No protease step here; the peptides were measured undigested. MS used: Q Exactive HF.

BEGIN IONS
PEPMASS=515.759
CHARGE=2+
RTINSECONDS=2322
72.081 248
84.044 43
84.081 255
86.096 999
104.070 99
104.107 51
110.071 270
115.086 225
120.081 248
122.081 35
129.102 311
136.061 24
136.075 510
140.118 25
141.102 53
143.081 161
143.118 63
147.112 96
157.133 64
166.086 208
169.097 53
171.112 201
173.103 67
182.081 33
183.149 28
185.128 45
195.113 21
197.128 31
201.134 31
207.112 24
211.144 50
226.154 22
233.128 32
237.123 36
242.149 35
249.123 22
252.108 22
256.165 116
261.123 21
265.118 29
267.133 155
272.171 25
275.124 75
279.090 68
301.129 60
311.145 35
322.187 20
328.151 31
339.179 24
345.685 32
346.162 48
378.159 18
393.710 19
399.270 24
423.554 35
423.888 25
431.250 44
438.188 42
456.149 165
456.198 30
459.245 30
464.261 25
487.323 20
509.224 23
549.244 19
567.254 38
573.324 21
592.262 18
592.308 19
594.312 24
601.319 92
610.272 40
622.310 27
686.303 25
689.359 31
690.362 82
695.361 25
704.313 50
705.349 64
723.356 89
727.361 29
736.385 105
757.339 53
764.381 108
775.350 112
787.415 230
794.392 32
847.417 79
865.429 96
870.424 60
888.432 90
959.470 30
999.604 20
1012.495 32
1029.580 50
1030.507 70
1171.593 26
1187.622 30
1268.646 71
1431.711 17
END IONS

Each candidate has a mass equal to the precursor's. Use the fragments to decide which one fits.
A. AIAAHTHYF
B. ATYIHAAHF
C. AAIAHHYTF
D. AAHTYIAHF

The peptide is AAIAHHYTF (C). Ion matches (b and y): 9 for A, 4 for B, 13 for C and 5 for D.

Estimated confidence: confident, 99%
Peak identities: 86.10 -> Imm-L/I | 136.08 -> Imm-Y | 110.07 -> Imm-H | 120.08 -> Imm-F | 115.09 -> a2 | 166.09 -> y1 | 143.08 -> b2 | 267.13 -> y2 | 256.17 -> b3 | 775.35 -> y6 | 764.38 -> b7 | 736.39 -> a7 | 865.43 -> b8 | 601.32 -> b6 | 888.43 -> y7 | 847.42 -> b8-H2O | 275.12 -> y4-H2O^2+ | 1030.51 -> p | 157.13 -> internal AI-CO | 301.13 -> internal HY | 870.42 -> y7-H2O | 757.34 -> y6-H2O | 704.31 -> y5 | 346.16 -> internal AHH | 185.13 -> internal AI | 438.19 -> internal HHY | 567.25 -> y4 | 237.12 -> internal YT-CO | 459.25 -> internal IAHH | 959.47 -> y8 | 265.12 -> internal YT | 686.30 -> y5-H2O | 464.26 -> b5 | 509.22 -> internal AHHY | 249.12 -> y2-H2O | 573.32 -> a6 | 322.19 -> internal IAH | 549.24 -> y4-H2O